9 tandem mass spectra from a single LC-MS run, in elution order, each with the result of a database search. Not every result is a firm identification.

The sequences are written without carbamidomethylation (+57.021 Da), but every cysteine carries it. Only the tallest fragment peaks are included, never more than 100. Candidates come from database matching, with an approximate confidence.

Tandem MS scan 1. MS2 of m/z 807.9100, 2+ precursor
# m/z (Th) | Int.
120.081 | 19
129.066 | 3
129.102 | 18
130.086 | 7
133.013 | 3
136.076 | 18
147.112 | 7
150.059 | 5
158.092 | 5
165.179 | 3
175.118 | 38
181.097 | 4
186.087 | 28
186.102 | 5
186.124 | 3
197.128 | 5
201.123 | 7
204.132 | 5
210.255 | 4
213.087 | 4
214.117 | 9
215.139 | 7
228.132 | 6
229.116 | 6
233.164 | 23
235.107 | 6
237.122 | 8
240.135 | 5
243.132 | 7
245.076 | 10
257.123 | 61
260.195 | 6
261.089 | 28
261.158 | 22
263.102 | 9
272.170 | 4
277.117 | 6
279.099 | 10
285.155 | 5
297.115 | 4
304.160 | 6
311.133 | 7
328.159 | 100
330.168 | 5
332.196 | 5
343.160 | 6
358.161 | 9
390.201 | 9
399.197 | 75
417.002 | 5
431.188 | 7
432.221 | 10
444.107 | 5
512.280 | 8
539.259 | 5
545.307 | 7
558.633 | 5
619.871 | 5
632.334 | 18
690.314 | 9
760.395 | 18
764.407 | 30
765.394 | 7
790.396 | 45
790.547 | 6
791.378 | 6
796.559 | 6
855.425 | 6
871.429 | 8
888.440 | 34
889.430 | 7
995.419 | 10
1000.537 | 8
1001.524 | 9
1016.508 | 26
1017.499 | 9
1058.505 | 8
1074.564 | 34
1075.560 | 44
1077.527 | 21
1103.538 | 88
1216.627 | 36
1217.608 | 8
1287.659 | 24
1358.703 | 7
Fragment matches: 175.118 y1; 304.160 y2; 432.221 y3; 545.307 y4; 632.334 y5; 760.395 y6; 888.440 y7; 1016.508 y8; 1103.538 y9; 1216.627 y10; 1287.659 y11; 1358.703 y12; 186.087 b2; 257.123 b3; 328.159 b4; 399.197 b5; 512.280 b6; 855.425 b9; 871.429 y7-17; 158.092 a2; 201.123 internal LS; 214.117 internal AAA; 285.155 internal AAAA
Likeliest peptide: (carb)-AAAAALSQQQSLQER 99%
Formula: C65H111N23O25

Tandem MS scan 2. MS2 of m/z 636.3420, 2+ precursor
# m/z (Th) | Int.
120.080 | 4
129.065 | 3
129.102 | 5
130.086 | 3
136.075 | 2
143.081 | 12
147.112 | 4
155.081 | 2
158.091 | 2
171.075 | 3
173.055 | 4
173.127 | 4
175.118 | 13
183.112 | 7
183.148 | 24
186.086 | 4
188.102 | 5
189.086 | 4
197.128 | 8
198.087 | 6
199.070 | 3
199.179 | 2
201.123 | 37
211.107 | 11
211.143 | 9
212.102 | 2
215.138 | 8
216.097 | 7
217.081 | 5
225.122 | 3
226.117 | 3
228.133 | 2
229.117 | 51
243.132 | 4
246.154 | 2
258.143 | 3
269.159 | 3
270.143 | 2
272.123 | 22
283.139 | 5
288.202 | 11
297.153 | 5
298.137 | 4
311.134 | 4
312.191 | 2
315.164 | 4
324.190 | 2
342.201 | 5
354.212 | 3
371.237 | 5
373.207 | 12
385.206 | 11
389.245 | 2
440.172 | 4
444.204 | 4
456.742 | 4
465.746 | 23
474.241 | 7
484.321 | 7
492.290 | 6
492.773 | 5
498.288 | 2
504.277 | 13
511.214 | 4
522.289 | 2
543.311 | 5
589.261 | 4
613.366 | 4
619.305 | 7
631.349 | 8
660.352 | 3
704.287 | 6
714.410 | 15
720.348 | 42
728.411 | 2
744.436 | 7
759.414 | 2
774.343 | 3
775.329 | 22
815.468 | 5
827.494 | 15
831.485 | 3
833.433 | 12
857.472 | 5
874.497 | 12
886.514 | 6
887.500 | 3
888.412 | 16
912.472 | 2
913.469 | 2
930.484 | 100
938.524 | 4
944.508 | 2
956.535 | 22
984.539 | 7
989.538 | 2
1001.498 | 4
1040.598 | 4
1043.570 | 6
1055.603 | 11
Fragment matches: 175.118 y1; 288.202 y2; 504.277 y4; 619.305 y5; 720.348 y6; 833.433 y7; 930.484 y8; 465.746 y8^2; 1043.570 y9; 522.289 y9^2; 229.117 b2; 342.201 b3; 158.091 y1-17; 912.472 y8-18; 456.742 y8-18^2; 211.107 b2-18; 324.190 b3-18; 201.123 a2; 183.148 internal IP-28; 189.086 internal TD-28; 197.128 internal IT-18; 199.070 internal TD-18; 211.143 internal IP; 215.138 internal IT; 217.081 internal TD; 225.122 internal EL-18; 243.132 internal EL; 312.191 internal PIT
Likeliest peptide: EVIPITDSELR 70% / EVIPITN(deam)SELR 20%

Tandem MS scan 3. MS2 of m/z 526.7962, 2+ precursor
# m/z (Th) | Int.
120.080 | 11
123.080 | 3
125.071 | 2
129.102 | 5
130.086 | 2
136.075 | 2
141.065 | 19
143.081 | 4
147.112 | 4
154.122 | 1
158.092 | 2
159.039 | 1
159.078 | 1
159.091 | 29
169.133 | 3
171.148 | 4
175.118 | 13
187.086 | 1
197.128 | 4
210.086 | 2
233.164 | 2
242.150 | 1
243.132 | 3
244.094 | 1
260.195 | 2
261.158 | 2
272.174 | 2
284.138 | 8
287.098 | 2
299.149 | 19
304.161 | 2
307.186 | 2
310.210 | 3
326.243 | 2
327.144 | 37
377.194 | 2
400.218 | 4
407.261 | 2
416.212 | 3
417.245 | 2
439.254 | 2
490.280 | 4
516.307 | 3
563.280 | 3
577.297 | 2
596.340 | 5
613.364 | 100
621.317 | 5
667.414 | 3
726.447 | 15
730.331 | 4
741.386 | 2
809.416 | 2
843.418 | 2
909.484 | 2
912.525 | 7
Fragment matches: 175.118 y1; 304.161 y2; 417.245 y3; 516.307 y4; 613.364 y5; 307.186 y5^2; 726.447 y6; 912.525 y7; 141.065 b1; 327.144 b2; 158.092 y1-17; 400.218 y3-17; 596.340 y5-17; 299.149 a2; 169.133 internal PV-28; 197.128 internal PV; 243.132 internal LE; 310.210 internal IPV; 439.254 internal PVLE; 159.091 imm(W)
Likeliest peptide: (carb)-PWIPVLER 99%
Formula: C50H77N13O12

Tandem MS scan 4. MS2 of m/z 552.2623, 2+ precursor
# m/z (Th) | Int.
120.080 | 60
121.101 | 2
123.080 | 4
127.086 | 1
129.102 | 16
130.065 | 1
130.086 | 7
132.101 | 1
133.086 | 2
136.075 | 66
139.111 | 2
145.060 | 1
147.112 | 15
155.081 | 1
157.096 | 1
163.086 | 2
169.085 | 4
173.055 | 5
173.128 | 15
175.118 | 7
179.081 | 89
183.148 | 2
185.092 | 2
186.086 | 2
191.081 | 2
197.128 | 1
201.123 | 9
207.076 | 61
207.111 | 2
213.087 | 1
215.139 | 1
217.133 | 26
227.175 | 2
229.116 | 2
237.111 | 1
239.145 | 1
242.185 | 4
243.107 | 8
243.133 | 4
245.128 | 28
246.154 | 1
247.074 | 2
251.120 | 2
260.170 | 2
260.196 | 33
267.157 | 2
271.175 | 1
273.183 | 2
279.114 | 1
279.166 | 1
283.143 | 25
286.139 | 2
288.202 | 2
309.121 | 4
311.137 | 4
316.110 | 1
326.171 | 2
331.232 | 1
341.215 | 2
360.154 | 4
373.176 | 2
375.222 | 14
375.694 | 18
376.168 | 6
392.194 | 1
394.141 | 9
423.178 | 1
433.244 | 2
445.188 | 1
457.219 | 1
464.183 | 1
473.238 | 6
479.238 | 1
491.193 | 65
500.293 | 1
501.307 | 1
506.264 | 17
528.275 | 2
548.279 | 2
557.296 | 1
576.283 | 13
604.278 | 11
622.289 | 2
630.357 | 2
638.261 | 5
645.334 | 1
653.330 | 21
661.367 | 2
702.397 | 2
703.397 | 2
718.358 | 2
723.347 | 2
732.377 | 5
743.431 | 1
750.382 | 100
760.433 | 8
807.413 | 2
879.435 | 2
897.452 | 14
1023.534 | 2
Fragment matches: 147.112 y1; 260.196 y2; 375.222 y3; 506.264 y4; 653.330 y5; 750.382 y6; 375.694 y6^2; 897.452 y7; 207.076 b1; 129.102 y1-18; 130.086 y1-17; 242.185 y2-18; 732.377 y6-18; 879.435 y7-18; 179.081 a1; 201.123 internal DL-28; 217.133 internal FP-28; 229.116 internal DL; 245.128 internal FP; 247.074 internal MD; 251.120 internal FM-28; 279.114 internal FM; 376.168 internal PFM; 392.194 internal FPF; 394.141 internal FMD; 491.193 internal PFMD; 604.278 internal PFMDL; 120.080 imm(F); 136.075 imm(Y)
Likeliest peptide: (carb)-YFPFMDLK 99%
Formula: C54H74N10O13S

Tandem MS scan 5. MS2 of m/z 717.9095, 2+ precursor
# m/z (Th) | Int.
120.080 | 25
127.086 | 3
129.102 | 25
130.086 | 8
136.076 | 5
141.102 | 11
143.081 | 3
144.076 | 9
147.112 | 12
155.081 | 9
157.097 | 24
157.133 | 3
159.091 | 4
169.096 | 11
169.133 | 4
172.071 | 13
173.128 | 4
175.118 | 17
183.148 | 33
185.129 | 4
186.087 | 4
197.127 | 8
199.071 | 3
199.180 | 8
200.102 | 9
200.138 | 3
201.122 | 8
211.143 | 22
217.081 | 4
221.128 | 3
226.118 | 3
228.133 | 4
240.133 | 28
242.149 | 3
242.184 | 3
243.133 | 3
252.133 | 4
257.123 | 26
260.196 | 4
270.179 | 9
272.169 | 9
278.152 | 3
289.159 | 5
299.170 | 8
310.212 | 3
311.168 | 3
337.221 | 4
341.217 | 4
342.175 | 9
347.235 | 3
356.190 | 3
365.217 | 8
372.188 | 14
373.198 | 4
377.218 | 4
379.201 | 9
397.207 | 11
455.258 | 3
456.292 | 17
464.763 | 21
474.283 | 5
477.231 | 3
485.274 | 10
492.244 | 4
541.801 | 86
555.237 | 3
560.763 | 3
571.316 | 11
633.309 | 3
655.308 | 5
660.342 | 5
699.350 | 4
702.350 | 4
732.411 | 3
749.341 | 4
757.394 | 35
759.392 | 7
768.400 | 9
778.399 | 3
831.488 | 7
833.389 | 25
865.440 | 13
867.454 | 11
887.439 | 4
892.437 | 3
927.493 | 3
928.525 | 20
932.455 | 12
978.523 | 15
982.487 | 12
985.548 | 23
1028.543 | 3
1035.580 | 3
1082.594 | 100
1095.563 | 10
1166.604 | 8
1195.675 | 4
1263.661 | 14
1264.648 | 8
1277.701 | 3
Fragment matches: 175.118 y1; 272.169 y2; 456.292 y4; 571.316 y5; 928.525 y8; 464.763 y8^2; 985.548 y9; 1082.594 y10; 541.801 y10^2; 1195.675 y11; 143.081 b1; 240.133 b2; 252.133 internal PGP; 365.217 internal PLPG; 397.207 internal DALP; 120.080 imm(F)
Likeliest peptide: (carb)-VPLPGPLFDALPR 90%
Formula: C68H107N17O17

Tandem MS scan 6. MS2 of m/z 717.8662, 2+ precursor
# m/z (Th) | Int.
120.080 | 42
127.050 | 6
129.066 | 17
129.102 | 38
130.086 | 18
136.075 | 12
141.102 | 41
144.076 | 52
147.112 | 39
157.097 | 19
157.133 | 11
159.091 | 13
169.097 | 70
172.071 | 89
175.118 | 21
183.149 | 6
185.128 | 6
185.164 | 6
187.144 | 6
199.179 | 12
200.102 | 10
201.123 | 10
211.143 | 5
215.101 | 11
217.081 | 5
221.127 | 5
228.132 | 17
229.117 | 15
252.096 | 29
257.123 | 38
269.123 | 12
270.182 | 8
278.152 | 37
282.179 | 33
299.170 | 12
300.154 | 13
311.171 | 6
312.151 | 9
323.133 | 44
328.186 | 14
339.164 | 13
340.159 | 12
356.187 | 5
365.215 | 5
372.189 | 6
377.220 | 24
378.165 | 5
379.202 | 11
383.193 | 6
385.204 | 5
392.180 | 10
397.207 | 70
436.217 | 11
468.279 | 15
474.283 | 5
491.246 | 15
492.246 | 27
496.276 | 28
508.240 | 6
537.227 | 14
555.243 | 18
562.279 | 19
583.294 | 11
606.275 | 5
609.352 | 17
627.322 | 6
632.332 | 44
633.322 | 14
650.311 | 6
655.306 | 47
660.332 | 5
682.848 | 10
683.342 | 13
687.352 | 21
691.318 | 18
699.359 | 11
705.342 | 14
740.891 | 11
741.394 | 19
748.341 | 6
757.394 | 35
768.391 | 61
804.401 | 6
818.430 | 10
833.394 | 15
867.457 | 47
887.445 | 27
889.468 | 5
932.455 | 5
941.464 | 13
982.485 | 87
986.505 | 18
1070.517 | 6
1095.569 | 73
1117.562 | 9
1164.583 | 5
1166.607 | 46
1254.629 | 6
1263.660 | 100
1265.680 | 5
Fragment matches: 147.112 y1; 278.152 y2; 377.220 y3; 492.246 y4; 655.306 y5; 768.391 y6; 867.457 y7; 982.485 y8; 1095.569 y9; 1166.607 y10; 1263.660 y11; 632.332 y11^2; 172.071 b1; 269.123 b2; 340.159 b3; 129.102 y1-18; 130.086 y1-17; 252.096 b2-17; 323.133 b3-17; 436.217 b4-17; 650.311 b6-17; 144.076 a1; 141.102 internal PA-28; 157.133 internal AL-28; 169.097 internal PA; 185.128 internal AL; 201.123 internal LD-28; 215.101 internal DV; 229.117 internal LD; 282.179 internal PAL; 300.154 internal ALD; 328.186 internal LDV; 378.165 internal YDV; 392.180 internal LYD; 397.207 internal PALD; 491.246 internal DVLY; 496.276 internal PALDV; 136.075 imm(Y)
Likeliest peptide: (carb)-QPALDVLYDVMK 99%
Formula: C64H103N15O20S

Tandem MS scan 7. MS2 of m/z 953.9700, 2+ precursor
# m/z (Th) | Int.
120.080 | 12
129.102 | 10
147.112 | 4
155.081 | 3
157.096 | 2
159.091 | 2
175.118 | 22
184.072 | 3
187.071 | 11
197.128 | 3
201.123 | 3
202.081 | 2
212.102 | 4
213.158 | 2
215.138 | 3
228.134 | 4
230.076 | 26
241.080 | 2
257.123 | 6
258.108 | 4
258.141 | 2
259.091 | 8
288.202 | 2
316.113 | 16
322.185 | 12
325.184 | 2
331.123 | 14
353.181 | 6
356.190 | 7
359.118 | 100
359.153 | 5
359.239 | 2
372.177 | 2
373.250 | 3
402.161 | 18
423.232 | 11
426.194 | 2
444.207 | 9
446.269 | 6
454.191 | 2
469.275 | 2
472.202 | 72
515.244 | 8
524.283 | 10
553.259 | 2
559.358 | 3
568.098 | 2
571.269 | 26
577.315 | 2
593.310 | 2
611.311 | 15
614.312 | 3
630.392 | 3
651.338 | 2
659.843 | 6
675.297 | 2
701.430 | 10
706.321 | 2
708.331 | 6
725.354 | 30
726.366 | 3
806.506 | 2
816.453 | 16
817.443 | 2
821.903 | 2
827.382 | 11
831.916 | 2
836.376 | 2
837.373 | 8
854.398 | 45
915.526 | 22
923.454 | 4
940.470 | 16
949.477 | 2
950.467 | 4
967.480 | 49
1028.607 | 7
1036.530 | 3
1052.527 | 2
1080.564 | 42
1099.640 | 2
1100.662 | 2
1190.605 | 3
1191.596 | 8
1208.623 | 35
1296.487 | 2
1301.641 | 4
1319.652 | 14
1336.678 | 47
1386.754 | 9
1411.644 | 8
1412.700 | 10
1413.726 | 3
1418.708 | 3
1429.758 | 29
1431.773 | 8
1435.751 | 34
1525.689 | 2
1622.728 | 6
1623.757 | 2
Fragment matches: 175.118 y1; 322.185 y2; 423.232 y3; 524.283 y4; 611.311 y5; 725.354 y6; 854.398 y7; 967.480 y8; 1080.564 y9; 1208.623 y10; 1336.678 y11; 1435.751 y12; 230.076 b2; 359.118 b3; 472.202 b4; 571.269 b5; 827.382 b7; 940.470 b8; 708.331 y6-17; 837.373 y7-17; 949.477 y8-18; 1190.605 y10-18; 1191.596 y10-17; 1319.652 y11-17; 659.843 y11-18^2; 454.191 b4-18; 553.259 b5-18; 1036.530 b9-17; 202.081 a2; 331.123 a3; 444.207 a4; 213.158 internal IV; 228.134 internal VQ; 241.080 internal EE-18; 257.123 internal QQ; 259.091 internal EE; 356.190 internal VQQ; 372.177 internal EEI; 469.275 internal IVQQ; 120.080 imm(F)
Likeliest peptide: (carb)-GEEIVQQLIENSTTFR 90%
Formula: C81H131N23O30

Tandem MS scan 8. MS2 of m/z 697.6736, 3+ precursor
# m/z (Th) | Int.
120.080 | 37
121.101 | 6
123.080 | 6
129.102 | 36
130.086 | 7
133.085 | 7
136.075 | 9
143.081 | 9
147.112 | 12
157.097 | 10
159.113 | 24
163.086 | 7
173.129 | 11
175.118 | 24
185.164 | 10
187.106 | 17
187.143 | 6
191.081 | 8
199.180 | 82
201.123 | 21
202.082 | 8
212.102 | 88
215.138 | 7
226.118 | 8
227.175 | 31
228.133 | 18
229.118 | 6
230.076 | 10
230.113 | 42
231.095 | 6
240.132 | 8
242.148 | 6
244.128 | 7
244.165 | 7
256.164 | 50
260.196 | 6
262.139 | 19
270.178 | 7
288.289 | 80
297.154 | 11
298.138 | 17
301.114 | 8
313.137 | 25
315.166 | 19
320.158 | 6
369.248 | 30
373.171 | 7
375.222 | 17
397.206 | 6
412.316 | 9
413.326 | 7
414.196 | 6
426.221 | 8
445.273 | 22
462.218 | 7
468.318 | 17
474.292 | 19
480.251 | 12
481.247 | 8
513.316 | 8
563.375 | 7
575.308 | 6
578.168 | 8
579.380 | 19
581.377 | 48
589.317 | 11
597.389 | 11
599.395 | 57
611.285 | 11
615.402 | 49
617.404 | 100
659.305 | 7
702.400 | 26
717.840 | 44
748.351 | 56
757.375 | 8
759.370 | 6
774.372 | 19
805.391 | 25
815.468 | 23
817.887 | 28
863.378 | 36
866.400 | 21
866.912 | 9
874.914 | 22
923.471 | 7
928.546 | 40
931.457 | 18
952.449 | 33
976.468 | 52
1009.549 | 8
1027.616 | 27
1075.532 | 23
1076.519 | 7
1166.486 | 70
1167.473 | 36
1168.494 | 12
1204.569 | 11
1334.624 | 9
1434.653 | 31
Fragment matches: 175.118 y1; 480.251 y4; 611.285 y5; 748.351 y6; 863.378 y7; 976.468 y8; 1075.532 y9; 1204.569 y10; 1434.653 y12; 717.840 y12^2; 774.372 y13^2; 817.887 y14^2; 874.914 y15^2; 931.457 y16^2; 230.113 b2; 866.400 y15-17^2; 212.102 b2-18; 297.154 internal LNS-18; 315.166 internal LNS; 120.080 imm(F)
Likeliest peptide: (carb)-SVLNSITEEVLDHMGTFR 99%
Formula: C89H143N25O31S

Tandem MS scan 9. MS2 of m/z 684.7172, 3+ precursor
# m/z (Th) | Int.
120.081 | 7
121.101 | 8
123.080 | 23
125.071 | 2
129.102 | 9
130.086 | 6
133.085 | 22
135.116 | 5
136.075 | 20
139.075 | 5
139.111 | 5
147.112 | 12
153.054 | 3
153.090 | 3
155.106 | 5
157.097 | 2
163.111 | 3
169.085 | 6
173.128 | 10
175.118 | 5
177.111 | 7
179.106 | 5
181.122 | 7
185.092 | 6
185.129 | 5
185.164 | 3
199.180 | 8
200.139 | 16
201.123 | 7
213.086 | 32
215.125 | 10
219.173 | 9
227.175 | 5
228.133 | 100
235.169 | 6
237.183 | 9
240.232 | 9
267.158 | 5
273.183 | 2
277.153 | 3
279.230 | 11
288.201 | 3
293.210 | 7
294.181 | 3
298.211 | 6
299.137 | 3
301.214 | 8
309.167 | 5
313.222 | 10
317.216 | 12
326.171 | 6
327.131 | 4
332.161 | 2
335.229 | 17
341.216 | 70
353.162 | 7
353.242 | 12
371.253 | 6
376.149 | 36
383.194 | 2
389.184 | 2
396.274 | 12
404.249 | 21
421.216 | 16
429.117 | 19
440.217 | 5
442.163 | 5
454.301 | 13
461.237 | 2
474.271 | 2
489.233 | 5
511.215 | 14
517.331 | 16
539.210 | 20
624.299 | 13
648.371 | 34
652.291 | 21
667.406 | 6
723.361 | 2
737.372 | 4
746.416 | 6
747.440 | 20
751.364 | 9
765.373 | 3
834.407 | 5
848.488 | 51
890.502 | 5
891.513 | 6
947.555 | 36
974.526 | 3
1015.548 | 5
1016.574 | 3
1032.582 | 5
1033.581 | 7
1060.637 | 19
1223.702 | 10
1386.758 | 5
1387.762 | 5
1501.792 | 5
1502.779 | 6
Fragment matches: 147.112 y1; 317.216 y3; 404.249 y4; 517.331 y5; 648.371 y6; 747.440 y7; 848.488 y8; 947.555 y9; 1060.637 y10; 1223.702 y11; 1386.758 y12; 1501.792 y13; 228.133 b2; 341.216 b3; 454.301 b4; 129.102 y1-18; 130.086 y1-17; 200.139 a2; 313.222 a3; 173.128 internal VT-28; 185.092 internal PD-28; 199.180 internal LL-28; 201.123 internal VT; 213.086 internal PD; 227.175 internal LL; 277.153 internal YL; 299.137 internal YY-28; 326.171 internal LPD; 327.131 internal YY; 332.161 internal TVM; 376.149 internal PDY; 389.184 internal MLSG; 440.217 internal YYL; 489.233 internal LPDY; 539.210 internal PDYY; 652.291 internal PDYYL; 751.364 internal PDYYLV; 136.075 imm(Y); 1387.762 y12+i
Likeliest peptide: (carb)-ALLLPDYYLVTVMLSGIK 99%
Formula: C97H158N20O26S

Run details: Origin (species): Homo sapiens. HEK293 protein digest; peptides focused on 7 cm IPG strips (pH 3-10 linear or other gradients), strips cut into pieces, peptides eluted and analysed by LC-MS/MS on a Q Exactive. Recorded for this sample: run type: fraction series; strain: HEK293; material: cells; dose: 1 mg peptide; fraction: 01. Digestion protease: trypsin. Dissociation method: HCD.